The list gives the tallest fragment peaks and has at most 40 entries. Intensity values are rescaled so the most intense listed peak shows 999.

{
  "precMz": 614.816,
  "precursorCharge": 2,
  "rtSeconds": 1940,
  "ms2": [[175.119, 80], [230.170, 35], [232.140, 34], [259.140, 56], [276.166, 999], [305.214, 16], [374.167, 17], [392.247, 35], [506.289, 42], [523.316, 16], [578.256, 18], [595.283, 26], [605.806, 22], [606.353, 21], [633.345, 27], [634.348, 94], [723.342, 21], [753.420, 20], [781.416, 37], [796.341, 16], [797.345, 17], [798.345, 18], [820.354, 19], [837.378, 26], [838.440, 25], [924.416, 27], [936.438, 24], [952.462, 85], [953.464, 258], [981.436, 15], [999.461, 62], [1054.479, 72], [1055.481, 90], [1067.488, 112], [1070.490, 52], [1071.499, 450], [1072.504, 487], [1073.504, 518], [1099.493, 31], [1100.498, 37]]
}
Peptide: [TMTpro]-SNQFGDTR
Estimated confidence: 99%
Molecular formula: C45[13C]7H82N14[15N]2O18 | Calculated mass: 1227.6169 Da | Matched intensity: 46% | Bond coverage: 7 of 7 | Neutral mass: 1227.617 Da
Labelled peaks: 276.166 y2; 953.464 b6; 634.348 b3; 175.119 y1; 259.140 y2-NH3; 506.289 b2; 781.416 b4; 392.247 b1; 595.283 y5; 837.378 y7; 838.440 b5; 936.438 b6-NH3; 605.806 precursor-H2O 2+; 723.342 y6; 606.353 a3; 753.420 a4; 820.354 y7-NH3; 578.256 y5-NH3; 374.167 y3-NH3; 305.214 tag ion

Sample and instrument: Digestion was done with trypsin. Instrument of acquisition: Orbitrap Fusion Lumos.